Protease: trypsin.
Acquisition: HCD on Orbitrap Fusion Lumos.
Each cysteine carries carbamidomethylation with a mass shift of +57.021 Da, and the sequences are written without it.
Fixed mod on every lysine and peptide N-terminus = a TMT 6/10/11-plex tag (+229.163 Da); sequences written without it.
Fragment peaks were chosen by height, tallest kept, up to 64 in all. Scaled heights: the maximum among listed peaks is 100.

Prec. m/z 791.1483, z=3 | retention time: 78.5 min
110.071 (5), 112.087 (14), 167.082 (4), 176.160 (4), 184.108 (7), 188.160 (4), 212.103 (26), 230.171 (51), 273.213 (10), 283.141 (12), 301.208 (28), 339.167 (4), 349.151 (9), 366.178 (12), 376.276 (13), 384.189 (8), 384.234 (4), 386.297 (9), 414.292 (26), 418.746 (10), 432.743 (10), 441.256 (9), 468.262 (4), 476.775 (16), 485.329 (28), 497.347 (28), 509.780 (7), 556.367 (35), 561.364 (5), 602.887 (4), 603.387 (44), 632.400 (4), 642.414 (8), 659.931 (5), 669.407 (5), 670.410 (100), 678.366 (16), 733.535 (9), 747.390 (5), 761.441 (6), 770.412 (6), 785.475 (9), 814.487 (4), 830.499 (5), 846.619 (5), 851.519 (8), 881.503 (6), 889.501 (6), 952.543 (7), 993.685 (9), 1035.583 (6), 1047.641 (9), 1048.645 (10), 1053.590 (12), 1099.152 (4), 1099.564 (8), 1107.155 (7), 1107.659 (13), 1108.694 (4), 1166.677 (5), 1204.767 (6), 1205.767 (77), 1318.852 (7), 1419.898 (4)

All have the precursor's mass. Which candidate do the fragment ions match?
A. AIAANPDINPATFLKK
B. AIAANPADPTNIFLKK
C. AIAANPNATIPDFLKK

C
b and y ions matched to peaks: 11 for A, 11 for B and 20 for C.

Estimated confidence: 99%
Peak labels: int NP-CO (184.108), int NP (212.103), whole tag (230.171), a1 (273.213), int ANP (283.141), b1 (301.208), y1 (376.276), int PNAT (384.189), a2 (386.297), b2 (414.292), b3 (485.329), y4^2 (497.347), b4 (556.367), y6^2 (603.387), a5 (642.414), y7^2 (659.931), b5 (670.410), y2 (733.535), prec-NH3^3 (785.475), int PDFLK (830.499), y3 (846.619), y11^2 (851.519), b7 (881.503), b8 (952.543), y4 (993.685), b9-H2O (1035.583), b9 (1053.590), b10 (1166.677), y6 (1205.767), y7 (1318.852), y8 (1419.898)